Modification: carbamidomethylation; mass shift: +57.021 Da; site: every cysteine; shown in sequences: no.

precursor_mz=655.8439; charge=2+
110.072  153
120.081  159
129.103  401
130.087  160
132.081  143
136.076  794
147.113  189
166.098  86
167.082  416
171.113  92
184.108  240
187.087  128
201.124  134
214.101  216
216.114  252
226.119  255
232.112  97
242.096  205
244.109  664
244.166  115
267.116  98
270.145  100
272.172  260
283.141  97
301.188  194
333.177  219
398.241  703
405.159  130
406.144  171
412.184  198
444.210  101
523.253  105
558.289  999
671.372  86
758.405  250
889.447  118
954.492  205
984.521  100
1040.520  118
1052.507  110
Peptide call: GWIPTQETPPGK, 0.90
Theoretical neutral mass: 1309.6667 Da | Precursor mass error: +5.0 ppm | Matched intensity: 30% | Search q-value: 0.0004 | From protein: Specifically androgen-regulated gene protein (Sarg, Q8BI29) | Position in protein: 426-437
Ion assignments: y1-H2O at 129.103, y1-NH3 at 130.087, y1 at 147.113, a2 at 216.114, b2 at 244.109, y3 at 301.188, y4 at 398.241, y9 at 954.492
Probable second peptide in the scan: QMYMSLPQGEK [z=2] - y3 at 333.177, y5 at 558.289, y6 at 671.372, y7 at 758.405, y8 at 889.447, y9 at 1052.507

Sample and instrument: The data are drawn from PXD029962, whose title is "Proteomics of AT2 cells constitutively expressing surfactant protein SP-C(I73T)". Organism: Mus musculus. The sample: strain: C57BL/6J; material: isolated lung alveolar type 2 cells; genotype: Sftpc I73T knock-in with Emc3 deletion in AT2 cells (I73T/CreERT;Emc3 flox/flox). Digestion enzyme: trypsin. Instrument and fragmentation method: Q Exactive HF, HCD.